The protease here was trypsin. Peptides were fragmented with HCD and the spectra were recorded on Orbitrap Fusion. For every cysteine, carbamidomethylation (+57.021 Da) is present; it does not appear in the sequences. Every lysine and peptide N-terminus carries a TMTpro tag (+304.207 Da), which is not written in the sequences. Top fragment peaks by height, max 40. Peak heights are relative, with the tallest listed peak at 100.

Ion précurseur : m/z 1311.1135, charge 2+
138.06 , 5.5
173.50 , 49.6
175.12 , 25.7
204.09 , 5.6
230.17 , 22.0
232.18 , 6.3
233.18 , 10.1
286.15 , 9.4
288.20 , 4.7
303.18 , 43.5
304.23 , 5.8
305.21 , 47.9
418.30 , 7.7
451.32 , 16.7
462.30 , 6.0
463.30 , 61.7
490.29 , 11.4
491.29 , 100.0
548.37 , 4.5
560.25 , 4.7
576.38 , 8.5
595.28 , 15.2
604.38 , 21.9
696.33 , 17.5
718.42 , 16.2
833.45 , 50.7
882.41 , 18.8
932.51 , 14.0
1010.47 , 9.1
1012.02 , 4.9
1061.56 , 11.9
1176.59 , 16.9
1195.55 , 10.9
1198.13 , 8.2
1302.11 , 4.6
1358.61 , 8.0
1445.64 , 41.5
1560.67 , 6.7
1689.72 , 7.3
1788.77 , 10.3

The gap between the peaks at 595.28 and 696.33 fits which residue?
Spacing 101.05 -> threonine (T), residue mass 101.05.

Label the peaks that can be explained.
y1 = 175.12; y2 = 303.18; y4 = 595.28; y5 = 696.33; y6 = 882.41; y7 = 1010.47; y9 = 1195.55; y10 = 1358.61; y11 = 1445.64; y12 = 1560.67; y13 = 1689.72; y14 = 1788.77; b1 = 491.29; b2 = 604.38; b3 = 718.42; b4 = 833.45; b5 = 932.51; b6 = 1061.56; b7 = 1176.59; y2-NH3 = 286.15; a1 = 463.30; a2 = 576.38; p-H2O++ = 1302.11; whole tag = 305.21

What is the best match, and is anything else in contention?
WINDVEDSYGQQWTYEQR
Confidence: 0.99

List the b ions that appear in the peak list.
b1, b2, b3, b4, b5, b6 and b7.

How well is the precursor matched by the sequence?
m/z (calc) = 1311.1150; error = -1.2 ppm.